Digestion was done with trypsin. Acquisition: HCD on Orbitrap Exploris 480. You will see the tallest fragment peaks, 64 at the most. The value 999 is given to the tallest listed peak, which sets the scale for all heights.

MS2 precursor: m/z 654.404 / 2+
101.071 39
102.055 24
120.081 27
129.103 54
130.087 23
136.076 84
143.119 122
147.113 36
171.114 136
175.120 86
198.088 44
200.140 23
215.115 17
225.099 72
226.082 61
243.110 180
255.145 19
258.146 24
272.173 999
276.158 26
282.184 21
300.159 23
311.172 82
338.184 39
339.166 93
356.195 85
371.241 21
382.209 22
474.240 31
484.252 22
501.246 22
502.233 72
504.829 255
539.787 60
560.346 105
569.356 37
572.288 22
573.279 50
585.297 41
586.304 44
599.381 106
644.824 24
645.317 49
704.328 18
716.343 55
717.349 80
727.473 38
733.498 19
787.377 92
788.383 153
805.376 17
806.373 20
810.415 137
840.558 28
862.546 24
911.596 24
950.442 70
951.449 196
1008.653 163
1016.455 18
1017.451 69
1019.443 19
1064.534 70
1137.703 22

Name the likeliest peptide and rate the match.
AVEPALKPLIEK
Posterior probability: 99%

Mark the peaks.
{"y1": 147.113, "y2": 276.158, "y5": 599.381, "y6": 727.473, "y7": 840.558, "y8": 911.596, "y9": 1008.653, "y9^2": 504.829, "y10": 1137.703, "y10^2": 569.356, "b2": 171.114, "b3": 300.159, "y1-18": 129.103, "y1-17": 130.087, "y2-18": 258.146, "y10-18^2": 560.346, "a2": 143.119, "PAL internal": 282.184, "imm(E)": 102.055}
Probably mixed in: QNIYAMTPDPR (2+, m/z 653.32): y1 175.120, b2 243.110, y2 272.173, b3 356.195, y4 484.252, y6 716.343, y7 787.377, y8 950.442